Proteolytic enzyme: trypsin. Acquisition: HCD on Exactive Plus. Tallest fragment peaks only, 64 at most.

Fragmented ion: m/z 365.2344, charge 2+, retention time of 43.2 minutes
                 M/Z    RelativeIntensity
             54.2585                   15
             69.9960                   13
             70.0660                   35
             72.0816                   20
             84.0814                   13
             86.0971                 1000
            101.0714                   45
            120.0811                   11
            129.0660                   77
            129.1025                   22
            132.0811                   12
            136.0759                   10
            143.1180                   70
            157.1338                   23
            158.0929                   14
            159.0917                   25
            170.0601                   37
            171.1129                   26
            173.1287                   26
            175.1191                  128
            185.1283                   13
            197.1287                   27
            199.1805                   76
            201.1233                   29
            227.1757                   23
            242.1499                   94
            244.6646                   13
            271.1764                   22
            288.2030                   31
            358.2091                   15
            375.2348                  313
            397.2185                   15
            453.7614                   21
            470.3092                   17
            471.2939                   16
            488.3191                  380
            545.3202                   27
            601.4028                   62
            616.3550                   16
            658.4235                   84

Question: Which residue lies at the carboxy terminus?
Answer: Arginine, R.

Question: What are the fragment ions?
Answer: 175.1191: y1 +R | 288.2030: y2 +I | 375.2348: y3 +S | 488.3191: y4 +L | 244.6646: y4++ | 601.4028: y5 +L | 658.4235: y6 +G | 129.0660: b2 +AG | 242.1499: b3 +L | 158.0929: y1-NH3 | 271.1764: y2-NH3 | 358.2091: y3-NH3 | 470.3092: y4-H2O | 471.2939: y4-NH3 | 101.0714: a2 | 143.1180: int. GL-CO | 171.1129: int. GL | 173.1287: int. LS-CO | 199.1805: int. LL-CO | 201.1233: int. LS | 227.1757: int. LL | 86.0971: L/I immonium

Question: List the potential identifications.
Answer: AGLLSIR
Match probability: 0.99
Alternatives: nothing close